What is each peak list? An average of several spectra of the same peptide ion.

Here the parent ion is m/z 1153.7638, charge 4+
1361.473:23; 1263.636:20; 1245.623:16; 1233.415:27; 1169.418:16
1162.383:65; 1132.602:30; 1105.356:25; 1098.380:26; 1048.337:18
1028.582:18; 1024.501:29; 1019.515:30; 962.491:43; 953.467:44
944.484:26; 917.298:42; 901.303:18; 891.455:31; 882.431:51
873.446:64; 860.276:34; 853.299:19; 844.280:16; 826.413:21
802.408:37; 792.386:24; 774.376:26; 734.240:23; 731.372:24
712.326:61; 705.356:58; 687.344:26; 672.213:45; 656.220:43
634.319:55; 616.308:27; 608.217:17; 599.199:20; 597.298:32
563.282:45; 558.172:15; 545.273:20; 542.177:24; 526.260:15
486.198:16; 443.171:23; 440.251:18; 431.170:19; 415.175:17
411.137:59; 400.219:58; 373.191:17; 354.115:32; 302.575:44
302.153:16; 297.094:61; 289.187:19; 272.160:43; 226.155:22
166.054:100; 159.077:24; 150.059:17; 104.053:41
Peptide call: SALQYAASVAGLMITTEC[Carbamidomethyl]MVTDLPKNDAADLGAAGGMGGM[Oxidation]GGMGGMM[Oxidation] 0.20; SALQYAASVAGLMITTEC[Carbamidomethyl]MVTDLPKNDAADLGAAGGM[Oxidation]GGMGGMGGMM[Oxidation] 0.15; SALQYAASVAGLMITTEC[Carbamidomethyl]MVTDLPKNDAADLGAAGGMGGM[Oxidation]GGMGGM[Oxidation]M 0.15; SALQYAASVAGLMITTEC[Carbamidomethyl]M[Oxidation]VTDLPKNDAADLGAAGGMGGMGGMGGMM[Oxidation] 0.15
Matched peaks, taking the likeliest candidate: y1 (166.054) | y13 (1162.383) | b9-H2O (873.446) | y2 (297.094) | y4 (411.137) | b4 (400.219) | b7 (705.356) | b6 (634.319) | b5 (563.282) | y7 (656.220) | b3 (272.160) | b10 (962.491) | y10 (917.298) | immonium M (104.053) | y9 (860.276) | int(PKNDAA) (597.298) | y3 (354.115) | b9 (891.455) | b12 (1132.602) | b11 (1019.515) | b6-H2O (616.308) | y14 (1233.415) | y13-CH4SO (1098.380) | b8-H2O (774.376) | b10-H2O (944.484) | b7-H2O (687.344) | y12 (1105.356) | b8 (792.386) | y5 (542.177) | b2 (159.077) | y16 (1361.473) | int(PK) (226.155) | b5-H2O (545.273) | b13 (1263.636) | y6 (599.199) | y10-CH4SO (853.299) | y11 (1048.337) | int(AGLM) (373.191) | b13-H2O (1245.623) | y14-CH4SO (1169.418) | int(GLM) (302.153) | int(PKNDA) (526.260)

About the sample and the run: The sample was obtained from Escherichia coli. Fragmentation by HCD.